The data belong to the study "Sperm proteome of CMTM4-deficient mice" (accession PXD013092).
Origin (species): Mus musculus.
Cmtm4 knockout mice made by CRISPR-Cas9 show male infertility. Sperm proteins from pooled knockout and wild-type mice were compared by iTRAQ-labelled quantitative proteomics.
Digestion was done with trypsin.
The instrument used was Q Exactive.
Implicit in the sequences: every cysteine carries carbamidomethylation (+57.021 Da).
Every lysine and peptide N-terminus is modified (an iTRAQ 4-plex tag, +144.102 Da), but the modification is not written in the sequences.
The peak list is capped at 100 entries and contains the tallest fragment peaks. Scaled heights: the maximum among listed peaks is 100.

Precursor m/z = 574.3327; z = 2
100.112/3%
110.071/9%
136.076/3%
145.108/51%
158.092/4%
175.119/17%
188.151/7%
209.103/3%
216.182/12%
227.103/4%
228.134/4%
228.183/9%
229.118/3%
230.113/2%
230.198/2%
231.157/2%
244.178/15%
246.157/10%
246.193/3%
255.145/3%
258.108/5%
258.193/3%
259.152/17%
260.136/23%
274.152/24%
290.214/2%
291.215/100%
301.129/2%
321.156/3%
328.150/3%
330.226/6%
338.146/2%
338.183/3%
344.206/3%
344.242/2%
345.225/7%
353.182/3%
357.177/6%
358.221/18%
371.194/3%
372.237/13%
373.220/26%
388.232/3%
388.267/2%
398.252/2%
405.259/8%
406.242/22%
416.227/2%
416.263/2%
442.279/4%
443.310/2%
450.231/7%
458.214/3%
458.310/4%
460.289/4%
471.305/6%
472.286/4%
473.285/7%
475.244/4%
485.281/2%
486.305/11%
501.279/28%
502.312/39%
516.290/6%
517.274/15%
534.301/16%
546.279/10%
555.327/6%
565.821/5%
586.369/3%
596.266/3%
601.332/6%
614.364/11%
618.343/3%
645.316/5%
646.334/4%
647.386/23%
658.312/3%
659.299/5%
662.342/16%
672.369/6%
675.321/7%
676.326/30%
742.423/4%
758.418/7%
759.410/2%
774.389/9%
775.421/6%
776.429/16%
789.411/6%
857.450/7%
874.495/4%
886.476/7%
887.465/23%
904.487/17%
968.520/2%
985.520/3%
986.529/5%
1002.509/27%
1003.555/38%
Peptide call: VQELQDK - 0.99
Mods: only the fixed ones | Chemical formula: C44[13C]6H86N12[15N]2O16 | Calculated monoisotopic mass: 1146.6488 Da | Bonds covered: 6 of 6 | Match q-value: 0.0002 | Source protein: Apolipoprotein A-I (APOA1, P15497) | Organism: Bos taurus
Peak labels: 291.215 is y1, 406.242 is y2, 534.301 is y3, 647.386 is y4, 776.429 is y5, 904.487 is y6, 244.178 is b1, 372.237 is b2, 501.279 is b3, 614.364 is b4, 742.423 is b5, 857.450 is b6, 388.232 is y2-18, 516.290 is y3-18, 517.274 is y3-17, 758.418 is y5-18, 886.476 is y6-18, 887.465 is y6-17, 216.182 is a1, 344.242 is a2, 473.285 is a3, 586.369 is a4, 565.821 is precursor-17^2+, 353.182 is QEL-18 internal, 357.177 is LQD internal, 371.194 is QEL internal, 145.108 is intact tag